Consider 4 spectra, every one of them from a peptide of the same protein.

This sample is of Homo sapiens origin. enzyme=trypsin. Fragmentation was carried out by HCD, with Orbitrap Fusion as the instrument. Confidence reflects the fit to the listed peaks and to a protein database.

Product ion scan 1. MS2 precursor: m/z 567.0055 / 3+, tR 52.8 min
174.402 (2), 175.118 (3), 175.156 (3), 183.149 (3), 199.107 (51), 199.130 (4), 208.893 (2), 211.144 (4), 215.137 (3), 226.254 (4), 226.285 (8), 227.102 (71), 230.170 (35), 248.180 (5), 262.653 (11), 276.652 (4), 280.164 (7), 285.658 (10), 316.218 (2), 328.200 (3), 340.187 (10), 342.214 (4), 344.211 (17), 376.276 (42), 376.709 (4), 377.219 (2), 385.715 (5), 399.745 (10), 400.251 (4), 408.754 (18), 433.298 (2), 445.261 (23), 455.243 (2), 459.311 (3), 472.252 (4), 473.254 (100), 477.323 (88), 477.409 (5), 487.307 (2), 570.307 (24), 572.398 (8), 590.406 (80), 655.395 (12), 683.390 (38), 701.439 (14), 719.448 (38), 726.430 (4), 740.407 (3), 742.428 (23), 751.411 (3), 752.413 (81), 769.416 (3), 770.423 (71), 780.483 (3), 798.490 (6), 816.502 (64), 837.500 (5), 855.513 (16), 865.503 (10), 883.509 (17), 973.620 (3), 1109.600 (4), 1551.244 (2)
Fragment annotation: {"376.276": "y1", "477.323": "y2", "590.406": "y3", "719.448": "y4", "816.502": "y5", "408.754": "y5(2+)", "344.211": "b1", "473.254": "b2", "570.307": "b3", "683.390": "b4", "770.423": "b5", "883.509": "b6", "1109.600": "b8", "459.311": "y2-H2O", "572.398": "y3-H2O", "701.439": "y4-H2O", "798.490": "y5-H2O", "399.745": "y5-H2O(2+)", "455.243": "b2-H2O", "752.413": "b5-H2O", "865.503": "b6-H2O", "316.218": "a1", "445.261": "a2", "655.395": "a4", "742.428": "a5", "855.513": "a6", "183.149": "int. PL-CO", "199.107": "int. EP-CO", "211.144": "int. PL", "215.137": "int. LT", "227.102": "int. EP", "340.187": "int. EPL", "230.170": "cleaved tag"}
Peptide call: [+229.1629]-NEPLSLPELTK[+229.1629], 99%

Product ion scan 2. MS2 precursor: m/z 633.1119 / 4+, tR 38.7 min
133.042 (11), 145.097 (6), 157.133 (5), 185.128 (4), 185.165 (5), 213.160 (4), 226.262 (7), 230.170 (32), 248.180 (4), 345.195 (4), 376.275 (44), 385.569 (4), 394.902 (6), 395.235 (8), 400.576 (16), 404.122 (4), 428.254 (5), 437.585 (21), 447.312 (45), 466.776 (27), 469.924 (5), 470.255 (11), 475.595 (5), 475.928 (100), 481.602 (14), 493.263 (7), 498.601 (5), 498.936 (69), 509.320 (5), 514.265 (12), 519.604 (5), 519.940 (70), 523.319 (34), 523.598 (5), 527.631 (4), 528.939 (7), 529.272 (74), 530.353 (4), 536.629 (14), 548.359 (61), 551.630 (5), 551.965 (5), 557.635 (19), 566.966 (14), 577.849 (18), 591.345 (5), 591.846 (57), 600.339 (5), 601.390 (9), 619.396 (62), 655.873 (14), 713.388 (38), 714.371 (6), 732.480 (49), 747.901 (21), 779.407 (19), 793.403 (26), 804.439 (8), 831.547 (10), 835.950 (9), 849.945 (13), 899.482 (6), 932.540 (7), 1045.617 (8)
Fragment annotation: {"376.275": "y1", "447.312": "y2", "548.359": "y3", "619.396": "y4", "732.480": "y5", "831.547": "y6", "932.540": "b4", "466.776": "b4(2+)", "1045.617": "b5", "523.319": "b5(2+)", "591.846": "b6(2+)", "394.902": "b6(3+)", "655.873": "b7(2+)", "437.585": "b7(3+)", "713.388": "b8(2+)", "475.928": "b8(3+)", "793.403": "b9(2+)", "529.272": "b9(3+)", "849.945": "b10(2+)", "566.966": "b10(3+)", "899.482": "b11(2+)", "530.353": "y3-H2O", "601.390": "y4-H2O", "157.133": "int. LA-CO", "185.128": "int. LA", "185.165": "int. LV-CO", "213.160": "int. LV", "404.122": "int. QDC[+57.0215]", "133.042": "imm. C(cam)", "230.170": "cleaved tag", "395.235": "b6(3+) iso1"}
Peptide call: [+229.1629]-SK[+229.1629]EELHQDC[+57.0215]LVLATAK[+229.1629], 99%

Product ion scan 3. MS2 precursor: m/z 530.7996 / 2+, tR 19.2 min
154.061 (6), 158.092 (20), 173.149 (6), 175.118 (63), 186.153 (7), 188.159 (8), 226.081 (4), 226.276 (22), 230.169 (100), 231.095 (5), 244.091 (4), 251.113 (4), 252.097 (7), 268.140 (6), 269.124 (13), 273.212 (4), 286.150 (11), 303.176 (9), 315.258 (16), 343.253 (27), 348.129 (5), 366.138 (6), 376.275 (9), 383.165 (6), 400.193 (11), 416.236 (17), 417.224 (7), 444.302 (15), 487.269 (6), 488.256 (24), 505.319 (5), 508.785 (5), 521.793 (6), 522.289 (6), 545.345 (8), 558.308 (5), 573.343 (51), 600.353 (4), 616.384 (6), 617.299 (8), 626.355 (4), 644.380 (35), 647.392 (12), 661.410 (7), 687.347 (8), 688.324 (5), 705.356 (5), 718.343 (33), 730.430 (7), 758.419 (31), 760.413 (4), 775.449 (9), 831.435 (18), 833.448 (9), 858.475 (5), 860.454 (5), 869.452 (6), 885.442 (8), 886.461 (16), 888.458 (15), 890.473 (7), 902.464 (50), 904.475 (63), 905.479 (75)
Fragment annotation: {"175.118": "y1", "303.176": "y2", "417.224": "y3", "488.256": "y4", "617.299": "y5", "718.343": "y6", "343.253": "b1", "444.302": "b2", "573.343": "b3", "644.380": "b4", "758.419": "b5", "158.092": "y1-NH3", "286.150": "y2-NH3", "400.193": "y3-NH3", "869.452": "b6-NH3", "315.258": "a1", "545.345": "a3", "616.384": "a4", "730.430": "a5", "521.793": "p-H2O(2+)", "522.289": "p-NH3(2+)", "230.169": "cleaved tag"}
Peptide call: [+229.1629]-LTEANQR, 99%

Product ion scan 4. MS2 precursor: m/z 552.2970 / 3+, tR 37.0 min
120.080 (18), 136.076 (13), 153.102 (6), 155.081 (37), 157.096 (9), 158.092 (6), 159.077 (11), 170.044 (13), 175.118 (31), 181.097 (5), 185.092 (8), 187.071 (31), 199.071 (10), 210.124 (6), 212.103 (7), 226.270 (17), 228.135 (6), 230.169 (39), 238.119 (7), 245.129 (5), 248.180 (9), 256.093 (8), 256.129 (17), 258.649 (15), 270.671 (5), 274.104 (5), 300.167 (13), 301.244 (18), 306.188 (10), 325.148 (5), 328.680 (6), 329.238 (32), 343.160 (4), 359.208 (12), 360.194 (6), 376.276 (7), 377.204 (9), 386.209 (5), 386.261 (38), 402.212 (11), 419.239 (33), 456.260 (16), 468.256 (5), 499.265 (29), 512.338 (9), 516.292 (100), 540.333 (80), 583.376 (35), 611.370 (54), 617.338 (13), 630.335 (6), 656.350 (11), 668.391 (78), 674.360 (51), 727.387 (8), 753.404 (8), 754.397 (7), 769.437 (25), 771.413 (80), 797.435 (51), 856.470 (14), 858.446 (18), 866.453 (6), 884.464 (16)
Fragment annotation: {"175.118": "y1", "419.239": "y3", "210.124": "y3(2+)", "516.292": "y4", "258.649": "y4(2+)", "617.338": "y5", "674.360": "y6", "771.413": "y7", "386.209": "y7(2+)", "858.446": "y8", "329.238": "b1", "386.261": "b2", "540.333": "b4", "611.370": "b5", "668.391": "b6", "797.435": "b7", "884.464": "b8", "158.092": "y1-NH3", "402.212": "y3-NH3", "499.265": "y4-NH3", "300.167": "y5-H2O(2+)", "656.350": "y6-H2O", "328.680": "y6-H2O(2+)", "753.404": "y7-H2O", "377.204": "y7-H2O(2+)", "866.453": "b8-H2O", "301.244": "a1", "512.338": "a4", "583.376": "a5", "769.437": "a7", "856.470": "a8", "155.081": "int. GP", "157.096": "int. SP-CO", "159.077": "int. GT", "185.092": "int. SP", "187.071": "int. GE", "212.103": "int. GPG", "238.119": "int. PGT-H2O", "245.129": "int. PF", "256.093": "int. GES-H2O", "256.129": "int. PGT", "274.104": "int. GES", "343.160": "int. SPGT", "120.080": "imm. F", "230.169": "cleaved tag"}
Peptide call: [+229.1629]-VGPGAGESPGTPPFR, 99%

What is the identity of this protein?
Gem-associated protein 5 (GEMIN5, Q8TEQ6).